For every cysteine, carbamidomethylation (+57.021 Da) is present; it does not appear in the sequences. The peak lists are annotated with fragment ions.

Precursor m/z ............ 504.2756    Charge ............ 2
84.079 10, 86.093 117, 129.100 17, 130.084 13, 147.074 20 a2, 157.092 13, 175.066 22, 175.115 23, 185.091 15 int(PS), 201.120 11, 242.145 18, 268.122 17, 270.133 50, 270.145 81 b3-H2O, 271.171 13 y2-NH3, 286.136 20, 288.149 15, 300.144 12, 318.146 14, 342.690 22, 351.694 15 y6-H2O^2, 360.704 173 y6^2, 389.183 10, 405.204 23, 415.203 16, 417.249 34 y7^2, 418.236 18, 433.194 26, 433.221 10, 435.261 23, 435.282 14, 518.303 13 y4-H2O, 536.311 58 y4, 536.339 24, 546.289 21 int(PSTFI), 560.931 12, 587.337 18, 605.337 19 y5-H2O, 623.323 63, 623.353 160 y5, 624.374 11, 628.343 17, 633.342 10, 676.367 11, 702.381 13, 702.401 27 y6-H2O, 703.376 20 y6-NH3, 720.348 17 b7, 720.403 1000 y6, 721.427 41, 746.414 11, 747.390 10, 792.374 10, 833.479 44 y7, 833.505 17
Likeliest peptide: SSLPSTFIR
Probability: 0.99
PTMs: none; Molecular formula: C45H74N12O14; Calculated monoisotopic mass: 1006.5447 Da; Mass error: -8.0 ppm; Explained intensity: 68%; Cleavages seen: 5 of 8; Source protein: Sal-like protein 4 (SALL4, Q9UJQ4); Measured neutral mass: 1006.537 Da; Residues the ladder does not order: T6-F7, I8-R9

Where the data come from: The material is from Homo sapiens. Experimental condition: strain: induced pluripotent stem cell line 606A1, passage 46; material: cell lysate. The proteins had been digested by trypsin. The experiment used TripleTOF 5600 as its mass spectrometer.